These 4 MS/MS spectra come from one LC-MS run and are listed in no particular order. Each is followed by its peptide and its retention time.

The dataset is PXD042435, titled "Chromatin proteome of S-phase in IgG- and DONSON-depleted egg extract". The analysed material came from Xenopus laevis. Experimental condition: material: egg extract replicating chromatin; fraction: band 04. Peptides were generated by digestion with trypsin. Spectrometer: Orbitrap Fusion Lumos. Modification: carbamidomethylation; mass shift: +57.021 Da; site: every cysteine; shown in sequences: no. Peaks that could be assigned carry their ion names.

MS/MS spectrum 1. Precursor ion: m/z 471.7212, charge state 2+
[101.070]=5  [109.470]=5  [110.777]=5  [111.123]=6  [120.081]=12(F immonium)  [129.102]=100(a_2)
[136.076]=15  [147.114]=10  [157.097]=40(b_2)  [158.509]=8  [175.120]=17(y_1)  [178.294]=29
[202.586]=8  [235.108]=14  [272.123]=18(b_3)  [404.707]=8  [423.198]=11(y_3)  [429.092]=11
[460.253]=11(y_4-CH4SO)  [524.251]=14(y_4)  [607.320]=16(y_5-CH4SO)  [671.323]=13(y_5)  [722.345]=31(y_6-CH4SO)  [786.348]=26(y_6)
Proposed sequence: GVDFTTM[Oxidation]R (0.99)
Elution time: 15.5 minutes

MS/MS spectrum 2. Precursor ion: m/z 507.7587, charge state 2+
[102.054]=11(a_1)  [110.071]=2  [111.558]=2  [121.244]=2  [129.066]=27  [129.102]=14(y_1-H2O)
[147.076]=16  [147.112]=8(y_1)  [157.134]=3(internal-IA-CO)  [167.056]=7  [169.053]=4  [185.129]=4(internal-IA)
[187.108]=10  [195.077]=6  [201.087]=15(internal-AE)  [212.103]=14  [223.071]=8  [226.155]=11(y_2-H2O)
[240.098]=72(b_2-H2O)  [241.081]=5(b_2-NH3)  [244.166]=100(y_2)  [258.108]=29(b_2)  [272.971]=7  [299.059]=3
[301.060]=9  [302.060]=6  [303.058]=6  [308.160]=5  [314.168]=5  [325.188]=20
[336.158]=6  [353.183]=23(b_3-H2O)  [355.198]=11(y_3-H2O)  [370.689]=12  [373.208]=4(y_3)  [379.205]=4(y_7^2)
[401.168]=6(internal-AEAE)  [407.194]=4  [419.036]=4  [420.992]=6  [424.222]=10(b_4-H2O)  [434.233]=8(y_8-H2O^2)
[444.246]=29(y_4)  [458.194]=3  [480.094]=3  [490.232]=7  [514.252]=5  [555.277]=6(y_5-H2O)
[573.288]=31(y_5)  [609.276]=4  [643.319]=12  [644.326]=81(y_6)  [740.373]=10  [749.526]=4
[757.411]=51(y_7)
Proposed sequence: EQIAEAEPK (0.99)
Elution time: 13.8 minutes

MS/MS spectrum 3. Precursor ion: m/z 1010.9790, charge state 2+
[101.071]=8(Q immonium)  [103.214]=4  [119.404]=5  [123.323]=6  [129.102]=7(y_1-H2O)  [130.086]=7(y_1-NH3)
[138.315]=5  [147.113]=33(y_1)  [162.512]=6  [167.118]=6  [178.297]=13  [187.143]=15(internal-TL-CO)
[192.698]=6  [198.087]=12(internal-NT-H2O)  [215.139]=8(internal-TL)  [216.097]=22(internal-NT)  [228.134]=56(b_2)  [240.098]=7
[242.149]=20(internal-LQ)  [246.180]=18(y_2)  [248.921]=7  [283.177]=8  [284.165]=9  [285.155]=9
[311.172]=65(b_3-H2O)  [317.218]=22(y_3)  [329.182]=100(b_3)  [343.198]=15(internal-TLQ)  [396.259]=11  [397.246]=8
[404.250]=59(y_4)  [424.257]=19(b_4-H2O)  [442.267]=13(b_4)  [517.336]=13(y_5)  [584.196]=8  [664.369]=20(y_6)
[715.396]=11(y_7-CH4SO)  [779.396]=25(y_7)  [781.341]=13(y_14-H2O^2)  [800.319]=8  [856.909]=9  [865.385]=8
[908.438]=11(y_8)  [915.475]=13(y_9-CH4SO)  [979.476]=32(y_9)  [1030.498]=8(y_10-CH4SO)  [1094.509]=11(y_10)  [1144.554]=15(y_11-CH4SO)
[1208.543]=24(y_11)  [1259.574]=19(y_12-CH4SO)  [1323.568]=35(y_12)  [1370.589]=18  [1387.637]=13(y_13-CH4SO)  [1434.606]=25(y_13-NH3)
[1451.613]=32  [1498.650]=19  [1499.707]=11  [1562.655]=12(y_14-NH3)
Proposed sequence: INTLQQDNDAEDM[Oxidation]ISAVK (0.99)
Elution time: 19.2 minutes

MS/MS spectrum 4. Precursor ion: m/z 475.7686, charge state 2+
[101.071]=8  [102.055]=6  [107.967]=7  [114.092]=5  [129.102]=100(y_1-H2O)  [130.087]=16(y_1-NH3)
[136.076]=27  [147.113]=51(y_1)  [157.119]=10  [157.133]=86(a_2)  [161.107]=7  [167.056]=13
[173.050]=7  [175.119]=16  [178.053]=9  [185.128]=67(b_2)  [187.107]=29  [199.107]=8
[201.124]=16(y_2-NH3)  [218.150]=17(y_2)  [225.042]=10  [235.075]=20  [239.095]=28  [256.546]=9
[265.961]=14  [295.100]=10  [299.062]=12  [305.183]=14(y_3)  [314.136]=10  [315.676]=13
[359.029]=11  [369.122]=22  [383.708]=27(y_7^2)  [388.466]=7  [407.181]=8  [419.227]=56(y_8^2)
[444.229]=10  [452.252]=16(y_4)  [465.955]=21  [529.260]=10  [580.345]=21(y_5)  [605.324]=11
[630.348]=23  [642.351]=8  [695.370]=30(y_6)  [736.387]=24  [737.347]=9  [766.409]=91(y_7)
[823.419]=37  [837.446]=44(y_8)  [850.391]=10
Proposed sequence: LAADKFSAK (0.99)
Elution time: 14.0 minutes